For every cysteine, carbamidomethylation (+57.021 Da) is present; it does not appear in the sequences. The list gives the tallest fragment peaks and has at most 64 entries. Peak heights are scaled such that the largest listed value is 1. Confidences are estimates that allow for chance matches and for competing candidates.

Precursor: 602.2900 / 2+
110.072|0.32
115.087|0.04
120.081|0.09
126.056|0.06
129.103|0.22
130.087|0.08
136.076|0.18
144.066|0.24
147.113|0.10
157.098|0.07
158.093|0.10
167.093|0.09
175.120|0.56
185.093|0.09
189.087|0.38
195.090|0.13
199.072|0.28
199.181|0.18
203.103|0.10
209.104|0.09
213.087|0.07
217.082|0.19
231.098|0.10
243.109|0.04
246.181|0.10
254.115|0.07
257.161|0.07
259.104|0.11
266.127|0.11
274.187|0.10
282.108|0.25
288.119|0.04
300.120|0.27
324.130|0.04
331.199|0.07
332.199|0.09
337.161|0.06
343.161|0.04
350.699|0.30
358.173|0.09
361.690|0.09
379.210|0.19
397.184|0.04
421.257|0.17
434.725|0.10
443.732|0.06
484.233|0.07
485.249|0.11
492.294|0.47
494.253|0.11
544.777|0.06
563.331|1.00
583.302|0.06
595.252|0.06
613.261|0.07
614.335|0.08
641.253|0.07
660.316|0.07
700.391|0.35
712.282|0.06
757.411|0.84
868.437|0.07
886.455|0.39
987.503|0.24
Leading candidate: DTTEGHAAFVR (confident)
Molecular formula: C51H78N16O18 | Calculated monoisotopic mass: 1202.5680 Da | Precursor mass error: -2.1 ppm | Intensity explained: 75% | Cleavages seen: 10 of 10 | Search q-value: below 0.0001 | Source protein: Nucleic acid-binding protein (NCU16466, V5IRR9) | Position in protein: 83-93 | Order taken from the database: none
Annotated peaks: 175.120 y1 | 274.187 y2 | 421.257 y3 | 492.294 y4 | 563.331 y5 | 700.391 y6 | 350.699 y6^2+ | 757.411 y7 | 379.210 y7^2+ | 886.455 y8 | 443.732 y8^2+ | 987.503 y9 | 494.253 y9^2+ | 544.777 y10^2+ | 217.082 b2 | 641.253 b6 | 158.093 y1-17 | 257.161 y2-17 | 868.437 y8-18 | 434.725 y8-18^2+ | 485.249 y9-18^2+ | 199.072 b2-18 | 300.120 b3-18 | 189.087 a2 | 613.261 a6 | 167.093 internal-GH-28 | 185.093 internal-TT-18 | 195.090 internal-GH | 203.103 internal-TT | 209.104 internal-HA | 213.087 internal-TE-18 | 231.098 internal-TE | 266.127 internal-GHA | 288.119 internal-TEG | 324.130 internal-EGH | 337.161 internal-GHAA | 110.072 imm(H) | 120.081 imm(F)

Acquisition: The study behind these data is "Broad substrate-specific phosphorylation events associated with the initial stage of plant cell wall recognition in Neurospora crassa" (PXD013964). Sample from Neurospora crassa. Conditions of this sample: strain: FGSC 2489; genotype: wild type; medium: Vogel's salts, pre-grown on 2% sucrose; treatment: D-xylose; dose: 2 mM; time: 2 minute. Proteins were subjected to digestion with trypsin. Acquisition instrument: Q Exactive.